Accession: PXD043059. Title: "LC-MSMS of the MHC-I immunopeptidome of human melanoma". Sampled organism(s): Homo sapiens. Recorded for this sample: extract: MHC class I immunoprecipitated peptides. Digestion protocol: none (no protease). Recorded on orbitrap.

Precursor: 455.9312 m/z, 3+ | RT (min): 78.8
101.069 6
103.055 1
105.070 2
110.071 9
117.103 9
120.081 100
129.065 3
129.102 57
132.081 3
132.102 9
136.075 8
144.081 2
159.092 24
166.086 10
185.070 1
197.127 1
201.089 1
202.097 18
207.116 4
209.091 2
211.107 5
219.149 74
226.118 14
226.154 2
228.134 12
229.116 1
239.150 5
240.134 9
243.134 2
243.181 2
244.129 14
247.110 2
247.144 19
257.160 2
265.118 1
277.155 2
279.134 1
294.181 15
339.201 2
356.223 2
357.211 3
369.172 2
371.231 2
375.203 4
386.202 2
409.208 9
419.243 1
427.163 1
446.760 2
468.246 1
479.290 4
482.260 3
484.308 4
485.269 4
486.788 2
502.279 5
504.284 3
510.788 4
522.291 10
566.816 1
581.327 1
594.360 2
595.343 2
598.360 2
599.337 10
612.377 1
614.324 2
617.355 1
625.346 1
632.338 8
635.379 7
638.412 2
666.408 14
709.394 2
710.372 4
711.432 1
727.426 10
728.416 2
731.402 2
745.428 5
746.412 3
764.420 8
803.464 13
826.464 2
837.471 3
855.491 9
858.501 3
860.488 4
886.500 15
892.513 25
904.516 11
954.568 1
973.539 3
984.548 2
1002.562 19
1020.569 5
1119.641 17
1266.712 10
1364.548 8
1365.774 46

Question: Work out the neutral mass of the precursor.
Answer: Result 1364.772 Da; calc: (m/z − 1.00728) × 3.

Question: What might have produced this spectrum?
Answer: VFVQKEILDKF (confidence 99%)

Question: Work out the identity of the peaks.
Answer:
- immonium Q, 101.07
- immonium F, 120.08
- y1, 166.09
- a2, 219.15
- int VQ, 228.13
- int LD, 229.12
- int EI, 243.13
- int DK, 244.13
- b2, 247.14
- int QK, 257.16
- y2-NH3, 277.16
- y2, 294.18
- int LDK, 357.21
- int KEI, 371.23
- int FVQ, 375.20
- int QKE, 386.20
- y3, 409.21
- y7++, 446.76
- b8++, 479.29
- int VQKE, 485.27
- y8-NH3++, 502.28
- y4-H2O, 504.28
- y8++, 510.79
- y4, 522.29
- y10-NH3++, 625.35
- y5, 635.38
- b6, 731.40
- y6-H2O, 746.41
- y6, 764.42
- y7, 892.51
- y8-H2O, 1002.56
- y8, 1020.57
- y9, 1119.64
- y10, 1266.71
- p, 1365.77

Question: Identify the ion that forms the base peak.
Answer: Ion: immonium F. m/z: 120.081. Corresponds to the immonium ion of phenylalanine.